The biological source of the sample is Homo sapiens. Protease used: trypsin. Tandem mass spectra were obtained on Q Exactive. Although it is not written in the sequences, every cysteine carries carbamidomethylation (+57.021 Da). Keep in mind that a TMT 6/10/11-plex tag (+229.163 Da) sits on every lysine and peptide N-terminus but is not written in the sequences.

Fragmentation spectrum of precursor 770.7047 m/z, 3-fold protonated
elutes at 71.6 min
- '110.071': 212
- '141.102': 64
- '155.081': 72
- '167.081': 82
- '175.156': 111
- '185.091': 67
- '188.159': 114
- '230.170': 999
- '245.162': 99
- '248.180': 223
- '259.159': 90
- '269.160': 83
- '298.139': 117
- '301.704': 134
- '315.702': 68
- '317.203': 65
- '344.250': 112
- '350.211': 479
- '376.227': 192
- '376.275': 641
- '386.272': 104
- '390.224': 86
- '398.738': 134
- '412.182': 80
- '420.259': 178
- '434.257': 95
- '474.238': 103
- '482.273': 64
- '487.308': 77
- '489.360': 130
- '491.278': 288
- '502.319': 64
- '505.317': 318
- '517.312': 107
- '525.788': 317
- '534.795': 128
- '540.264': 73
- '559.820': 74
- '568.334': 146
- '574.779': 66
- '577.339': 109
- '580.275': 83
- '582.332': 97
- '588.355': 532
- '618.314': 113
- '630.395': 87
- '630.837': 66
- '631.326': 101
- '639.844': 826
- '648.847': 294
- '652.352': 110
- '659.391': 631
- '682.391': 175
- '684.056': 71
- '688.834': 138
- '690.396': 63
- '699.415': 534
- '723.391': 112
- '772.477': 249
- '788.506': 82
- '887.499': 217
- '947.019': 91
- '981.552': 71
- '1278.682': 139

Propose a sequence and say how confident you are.
RMLS[Phospho]PANS[Phospho]LDIAM[Oxidation]EK
Assignment confidence: 0.99
Competing matches: none

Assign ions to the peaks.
{"y(1)": 376.275, "y(2)": 505.317, "y(3)": 652.352, "y(4)": 723.391, "b(1)": 386.272, "b(2)": 517.312, "b(2) 2+": 259.159, "b(3)": 630.395, "b(3) 2+": 315.702, "b(7) 2+": 540.264, "y(2)-H2O": 487.308, "y(3)-CH4SO": 588.355, "y(4)-CH4SO": 659.391, "y(5)-CH4SO": 772.477, "y(6)-CH4SO": 887.499, "b(4)-H3PO4": 699.415, "b(4)-H3PO4 2+": 350.211, "b(5)-H3PO4 2+": 398.738, "b(6)-H3PO4 2+": 434.257, "b(6)-H2O 2+": 474.238, "b(7)-H3PO4": 981.552, "b(7)-H3PO4 2+": 491.278, "b(8)-H3PO4 2+": 574.779, "b(10)-H3PO4 2+": 688.834, "whole tag": 230.170}

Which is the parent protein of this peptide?
Zinc finger protein 40 (HIVEP1, P15822), residues 1746 to 1760.

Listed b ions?
b1, b2, b3 and b7.

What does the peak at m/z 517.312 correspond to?
That peak, m/z 517.312, is b(2): the first 2 residues (RM), charge 1+.